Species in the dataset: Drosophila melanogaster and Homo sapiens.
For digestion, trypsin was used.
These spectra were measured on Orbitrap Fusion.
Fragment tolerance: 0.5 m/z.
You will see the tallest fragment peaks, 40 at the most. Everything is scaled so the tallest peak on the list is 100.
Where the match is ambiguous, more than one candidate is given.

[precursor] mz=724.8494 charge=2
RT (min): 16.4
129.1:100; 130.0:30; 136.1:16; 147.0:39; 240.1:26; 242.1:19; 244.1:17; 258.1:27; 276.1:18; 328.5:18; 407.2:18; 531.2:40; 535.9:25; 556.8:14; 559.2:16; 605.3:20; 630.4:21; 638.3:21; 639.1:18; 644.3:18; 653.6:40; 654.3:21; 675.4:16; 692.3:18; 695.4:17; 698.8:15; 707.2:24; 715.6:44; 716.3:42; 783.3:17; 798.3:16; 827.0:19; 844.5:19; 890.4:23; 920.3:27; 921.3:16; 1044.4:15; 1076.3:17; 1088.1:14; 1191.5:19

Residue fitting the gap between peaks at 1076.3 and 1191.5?
The two peaks differ by 115.2; this matches aspartate (D), residue mass 115.0.

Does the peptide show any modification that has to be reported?
No modification to report.

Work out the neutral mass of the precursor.
1447.684 Da = 2 × (m/z − 1.00728).

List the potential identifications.
KEDADLQLEMEK (0.99)

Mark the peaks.
* 147.0 = y1
* 276.1 = y2
* 407.2 = y3
* 890.4 = y7
* 1076.3 = y9
* 1191.5 = y10
* 258.1 = b2
* 559.2 = b5
* 129.1 = y1-H2O
* 240.1 = b2-H2O
* 654.3 = b6-H2O
* 783.3 = b7-NH3
* 531.2 = a5
* 644.3 = a6
* 715.6 = precursor-H2O 2+